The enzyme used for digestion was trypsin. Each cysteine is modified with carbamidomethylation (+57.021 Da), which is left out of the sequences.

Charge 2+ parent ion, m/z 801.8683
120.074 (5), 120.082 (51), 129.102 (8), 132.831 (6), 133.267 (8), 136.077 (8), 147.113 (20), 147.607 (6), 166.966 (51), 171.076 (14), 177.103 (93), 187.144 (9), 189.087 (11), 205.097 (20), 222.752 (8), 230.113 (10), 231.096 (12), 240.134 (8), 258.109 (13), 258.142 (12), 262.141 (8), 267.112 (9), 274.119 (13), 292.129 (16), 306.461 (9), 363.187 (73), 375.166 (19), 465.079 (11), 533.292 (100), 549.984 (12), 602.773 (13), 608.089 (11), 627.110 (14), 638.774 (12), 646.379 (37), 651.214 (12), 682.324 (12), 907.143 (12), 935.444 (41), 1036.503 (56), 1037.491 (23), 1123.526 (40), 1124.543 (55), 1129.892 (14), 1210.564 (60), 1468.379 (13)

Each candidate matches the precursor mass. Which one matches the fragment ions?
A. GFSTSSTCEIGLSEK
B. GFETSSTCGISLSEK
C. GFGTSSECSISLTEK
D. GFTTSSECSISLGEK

A, i.e. GFSTSSTCEIGLSEK.

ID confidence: 0.99
Peaks accounted for: Imm-F at 120.082; y_1-H2O at 129.102; y_1 at 147.113; int(ST-H2O) at 171.076; a_2 at 177.103; int(ST) at 189.087; b_2 at 205.097; y_2-H2O at 258.142; b_3-H2O at 274.119; b_3 at 292.129; y_3 at 363.187; b_4-H2O at 375.166; y_5 at 533.292; y_6 at 646.379; y_8 at 935.444; y_9 at 1036.503; y_10 at 1123.526; y_11 at 1210.564